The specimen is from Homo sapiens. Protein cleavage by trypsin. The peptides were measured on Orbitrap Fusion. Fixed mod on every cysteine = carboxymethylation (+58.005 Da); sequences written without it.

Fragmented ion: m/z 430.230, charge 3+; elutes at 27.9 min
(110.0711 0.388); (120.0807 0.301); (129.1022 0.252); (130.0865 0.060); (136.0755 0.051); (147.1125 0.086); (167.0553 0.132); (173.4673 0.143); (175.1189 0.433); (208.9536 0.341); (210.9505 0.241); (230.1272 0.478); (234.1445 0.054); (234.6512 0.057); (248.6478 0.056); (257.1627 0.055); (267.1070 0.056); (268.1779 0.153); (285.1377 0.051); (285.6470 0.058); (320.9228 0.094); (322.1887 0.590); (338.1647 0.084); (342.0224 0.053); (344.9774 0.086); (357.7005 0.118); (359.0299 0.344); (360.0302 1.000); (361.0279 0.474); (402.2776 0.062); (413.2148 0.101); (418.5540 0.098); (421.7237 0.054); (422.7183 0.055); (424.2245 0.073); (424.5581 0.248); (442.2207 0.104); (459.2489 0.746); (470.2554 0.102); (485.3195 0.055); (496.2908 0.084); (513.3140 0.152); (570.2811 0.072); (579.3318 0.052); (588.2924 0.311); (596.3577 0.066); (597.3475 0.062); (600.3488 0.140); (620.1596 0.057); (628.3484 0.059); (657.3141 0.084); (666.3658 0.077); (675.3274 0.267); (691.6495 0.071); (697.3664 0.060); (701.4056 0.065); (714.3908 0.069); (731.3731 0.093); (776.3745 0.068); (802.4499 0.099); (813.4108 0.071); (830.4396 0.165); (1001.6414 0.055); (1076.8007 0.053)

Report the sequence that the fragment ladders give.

Precursor neutral mass is 1287.668 Da (m/z 430.230, charge state 3+).

y series from the C-terminal end, starting value H2O + H+ (19.018):
y1 175.1189: +156.1011 = R
y2 322.1887: +147.0698 = F
y3 459.2489: +137.0602 = H
y4 588.2924: +129.0435 = E
y5 675.3274: +87.0350 = S
y6 776.3745: +101.0471 = T
The whole peptide (MH+) lies 512.30 above the last y ion, matching residues not identified by this step

b series | from N-terminus | start H+ (1.007):
b ion 513.3140: +512.3067 = residues not identified by this step
b ion 701.4056: +188.0916 = possibly S + T
b ion 830.4396: +129.0340 = E
Remainder from the last b ion to MH+ minus water: 440.23 = residues not identified by this step

From these steps alone: <gap 512.3067>TSEHFR.

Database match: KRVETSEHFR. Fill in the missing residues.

512.3067 = KRVE (calculated 512.307)
Whole peptide: calculated 1287.668 Da, measured 1287.668.

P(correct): 99%
What each peak is: y3 = 459.2489; y2 = 322.1887; y3²⁺ = 230.1272; y1 = 175.1189; immonium H = 110.0711; y4 = 588.2924; immonium F = 120.0807; y5 = 675.3274; prec-NH3³⁺ = 424.5581; b7 = 830.4396; b2-NH3 = 268.1779; b4 = 513.3140; y3-NH3 = 442.2207; a7 = 802.4499; b4-NH3 = 496.2908; y5²⁺ = 338.1647; y5-H2O = 657.3141; prec-H2O³⁺ = 424.2245; y4-H2O = 570.2811; b7-NH3 = 813.4108; y6 = 776.3745; b5-H2O = 596.3577; b6 = 701.4056; y4-H2O²⁺ = 285.6470; b4-NH3²⁺ = 248.6478; b4²⁺ = 257.1627; a4 = 485.3195; internal HF = 285.1377